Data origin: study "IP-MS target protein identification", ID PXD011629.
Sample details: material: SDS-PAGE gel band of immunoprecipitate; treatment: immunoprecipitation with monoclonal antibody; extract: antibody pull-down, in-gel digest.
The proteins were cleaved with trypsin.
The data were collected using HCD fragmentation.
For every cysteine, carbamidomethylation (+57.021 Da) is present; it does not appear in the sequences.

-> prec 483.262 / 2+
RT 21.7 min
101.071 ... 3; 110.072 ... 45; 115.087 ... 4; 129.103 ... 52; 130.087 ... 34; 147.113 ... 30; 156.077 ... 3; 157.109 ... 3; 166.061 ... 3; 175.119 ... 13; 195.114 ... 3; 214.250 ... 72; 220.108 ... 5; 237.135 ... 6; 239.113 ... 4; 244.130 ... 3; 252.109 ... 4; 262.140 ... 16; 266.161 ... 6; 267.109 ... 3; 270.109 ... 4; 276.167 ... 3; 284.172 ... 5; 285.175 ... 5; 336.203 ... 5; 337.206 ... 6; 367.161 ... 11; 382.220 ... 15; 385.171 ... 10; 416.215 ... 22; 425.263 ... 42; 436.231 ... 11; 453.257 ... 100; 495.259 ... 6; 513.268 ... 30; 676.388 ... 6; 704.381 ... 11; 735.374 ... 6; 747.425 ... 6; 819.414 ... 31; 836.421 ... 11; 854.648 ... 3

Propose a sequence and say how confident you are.
RGPAAPPGDK, 99%

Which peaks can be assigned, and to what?
* 129.103 = y1-H2O
* 130.087 = y1-NH3
* 147.113 = y1
* 195.114 = internal PP
* 244.130 = y2-H2O
* 262.140 = y2
* 270.109 = internal PGD
* 367.161 = internal PPGD
* 382.220 = b4
* 416.215 = y4
* 425.263 = a5
* 436.231 = b5-NH3
* 453.257 = b5
* 495.259 = y5-H2O
* 513.268 = y5
* 676.388 = a8
* 704.381 = b8
* 735.374 = y8-NH3
* 819.414 = b9

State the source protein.
ATP-binding cassette sub-family B member 10, mitochondrial (ABCB10, Q9NRK6, Homo sapiens), residues 135 to 144.

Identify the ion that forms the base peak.
m/z: 453.257 | Ion: b5 | Description: the first 5 residues (RGPAA), charge 1+

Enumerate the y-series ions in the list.
y1, y2, y4 and y5.

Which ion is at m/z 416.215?
The ion y4 gives the peak at m/z 416.215; it corresponds to the last 4 residues (PGDK), charge 1+.